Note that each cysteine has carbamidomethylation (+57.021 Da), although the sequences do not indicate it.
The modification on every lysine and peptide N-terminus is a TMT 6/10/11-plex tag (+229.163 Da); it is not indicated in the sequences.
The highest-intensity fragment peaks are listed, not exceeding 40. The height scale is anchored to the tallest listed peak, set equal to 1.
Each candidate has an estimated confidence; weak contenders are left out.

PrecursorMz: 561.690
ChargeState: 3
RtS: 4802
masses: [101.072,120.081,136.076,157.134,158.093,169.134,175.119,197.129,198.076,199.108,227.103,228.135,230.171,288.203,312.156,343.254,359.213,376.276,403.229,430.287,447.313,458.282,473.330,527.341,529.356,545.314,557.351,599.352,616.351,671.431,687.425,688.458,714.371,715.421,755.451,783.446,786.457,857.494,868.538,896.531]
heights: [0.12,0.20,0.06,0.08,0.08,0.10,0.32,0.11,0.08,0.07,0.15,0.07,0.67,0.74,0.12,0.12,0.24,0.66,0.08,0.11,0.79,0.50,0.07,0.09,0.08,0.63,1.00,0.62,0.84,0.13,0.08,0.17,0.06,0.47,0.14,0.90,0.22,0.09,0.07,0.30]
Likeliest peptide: EVVPELVQLAK [very strong]
Modifications: only the fixed ones
Calculated monoisotopic mass: 1682.0384 Da
Share of listed intensity explained: 56%
Backbone bonds with an ion: 8 of 10
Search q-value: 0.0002
From protein: Protein unc-45 homolog B (Unc45b, Q8CGY6)
Residues: 590-600
Organism: Mus musculus
Observed mass: 1682.048 Da
Labelled peaks: imm Q = 101.072; int VP-CO = 169.134; int VP = 197.129; int PE-CO = 199.108; int PE = 227.103; int VQ = 228.135; cleaved tag = 230.171; b1+ = 359.213; y1+ = 376.276; a2+ = 430.287; y2+ = 447.313; b2+ = 458.282; a3+ = 529.356; b3+ = 557.351; y4-NH3+ = 671.431; y4+ = 688.458; a5+ = 755.451; b5+ = 783.446; a6+ = 868.538; b6+ = 896.531

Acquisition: This sample is of Mus musculus origin. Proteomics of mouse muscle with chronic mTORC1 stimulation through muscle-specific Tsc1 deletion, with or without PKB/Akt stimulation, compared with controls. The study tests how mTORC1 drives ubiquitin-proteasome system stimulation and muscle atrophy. Sample details: material: skeletal muscle. enzyme=trypsin. MS/MS acquired on Q Exactive HF.